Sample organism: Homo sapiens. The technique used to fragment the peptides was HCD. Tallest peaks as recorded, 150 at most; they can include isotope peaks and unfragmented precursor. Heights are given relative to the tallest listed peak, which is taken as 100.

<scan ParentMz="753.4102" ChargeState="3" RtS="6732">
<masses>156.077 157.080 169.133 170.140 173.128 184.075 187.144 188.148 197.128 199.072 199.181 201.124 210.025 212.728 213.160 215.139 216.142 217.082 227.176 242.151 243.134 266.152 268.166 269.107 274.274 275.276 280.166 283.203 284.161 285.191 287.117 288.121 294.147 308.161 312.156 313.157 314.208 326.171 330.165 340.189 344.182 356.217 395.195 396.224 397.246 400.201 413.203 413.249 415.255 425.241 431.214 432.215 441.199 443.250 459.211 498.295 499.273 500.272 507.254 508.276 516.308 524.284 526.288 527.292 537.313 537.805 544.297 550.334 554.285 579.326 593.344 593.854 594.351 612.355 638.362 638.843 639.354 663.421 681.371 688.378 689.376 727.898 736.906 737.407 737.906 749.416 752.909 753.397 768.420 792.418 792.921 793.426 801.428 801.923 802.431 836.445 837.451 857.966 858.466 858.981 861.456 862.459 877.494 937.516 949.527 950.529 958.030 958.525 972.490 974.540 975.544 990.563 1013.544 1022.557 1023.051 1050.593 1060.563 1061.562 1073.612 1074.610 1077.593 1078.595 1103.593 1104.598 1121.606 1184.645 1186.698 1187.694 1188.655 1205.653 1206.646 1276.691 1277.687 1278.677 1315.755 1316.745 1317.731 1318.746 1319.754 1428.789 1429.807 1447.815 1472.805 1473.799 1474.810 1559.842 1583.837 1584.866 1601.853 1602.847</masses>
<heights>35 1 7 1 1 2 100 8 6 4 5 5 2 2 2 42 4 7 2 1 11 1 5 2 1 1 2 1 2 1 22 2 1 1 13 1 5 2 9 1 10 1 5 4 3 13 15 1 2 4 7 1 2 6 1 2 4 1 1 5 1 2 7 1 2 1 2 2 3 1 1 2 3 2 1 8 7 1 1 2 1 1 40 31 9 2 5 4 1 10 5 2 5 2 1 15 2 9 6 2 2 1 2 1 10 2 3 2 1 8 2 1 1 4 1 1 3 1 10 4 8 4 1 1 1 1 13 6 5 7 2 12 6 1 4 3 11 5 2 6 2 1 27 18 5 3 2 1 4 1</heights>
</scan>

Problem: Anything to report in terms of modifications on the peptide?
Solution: No modification to report.

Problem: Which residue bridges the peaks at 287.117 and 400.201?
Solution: For a gap of 113.084, the match is leucine or isoleucine (L/I), with residue mass 113.084.

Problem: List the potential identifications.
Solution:
1. TIESILEPVAQQISHLVIMH (prob. 99%)

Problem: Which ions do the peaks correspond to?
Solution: 156.077: y1, 157.080: y1 isotope, 173.128: internal SI-28, 187.144: a2, 188.148: a2 isotope, 197.128: b2-18, 199.072: internal ES-18, 199.181: internal IL-28, 201.124: internal SI, 213.160: internal LV, 215.139: b2, 216.142: b2 isotope, 217.082: internal ES, 227.176: internal IL, 242.151: internal QI, 243.134: internal IE, 268.166: internal PVA, 269.107: y2-18, 287.117: y2, 288.121: y2 isotope, 312.156: internal IES-18, 313.157: internal IES-18 isotope, 314.208: internal SIL, 326.171: b3-18, 330.165: internal IES, 340.189: internal LEP, 344.182: b3, 356.217: internal ILE, 396.224: internal PVAQ, 400.201: y3, 413.203: b4-18, 431.214: b4, 432.215: b4 isotope, 443.250: internal IESI, 499.273: y4, 500.272: y4 isotope, 524.284: internal PVAQQ, 526.288: b5-18, 527.292: b5-18 isotope, 544.297: b5, 612.355: y5, 638.843: y11^2+, 688.378: y12^2+, 727.898: y13-18^2+, 736.906: y13^2+, 737.407: y13^2+ isotope, 737.906: y13^2+ 2nd isotope, 749.416: y6, 768.420: b7-18, 792.418: y14-18^2+, 792.921: y14-18^2+ isotope, 793.426: y14-18^2+ 2nd isotope, 801.428: y14^2+, 801.923: y14^2+ isotope, 802.431: y14^2+ 2nd isotope, 836.445: y7, 837.451: y7 isotope, 857.966: y15^2+, 858.466: y15^2+ isotope, 949.527: y8, 950.529: y8 isotope, 958.030: y17^2+, 958.525: y17^2+ isotope, 1013.544: y18-18^2+, 1022.557: y18^2+, 1023.051: y18^2+ isotope, 1060.563: y9-17, 1061.562: y9-17 isotope, 1077.593: y9, 1078.595: y9 isotope, 1205.653: y10, 1206.646: y10 isotope, 1276.691: y11, 1277.687: y11 isotope, 1472.805: y13, 1473.799: y13 isotope, 1474.810: y13 2nd isotope, 1583.837: y14-18, 1601.853: y14, 1602.847: y14 isotope

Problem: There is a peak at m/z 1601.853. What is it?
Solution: Ion: y14. m/z: 1601.853. Corresponds to the last 14 residues (EPVAQQISHLVIMH), charge 1+.

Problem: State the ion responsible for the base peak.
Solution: The ion at m/z 187.144 is a2, corresponding to the first 2 residues (TI), charge 1+, minus CO.

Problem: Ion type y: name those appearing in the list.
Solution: y1, y2, y3, y4, y5, y6, y7, y8, y9, y10, y11, y12, y13, y14, y15, y17 and y18.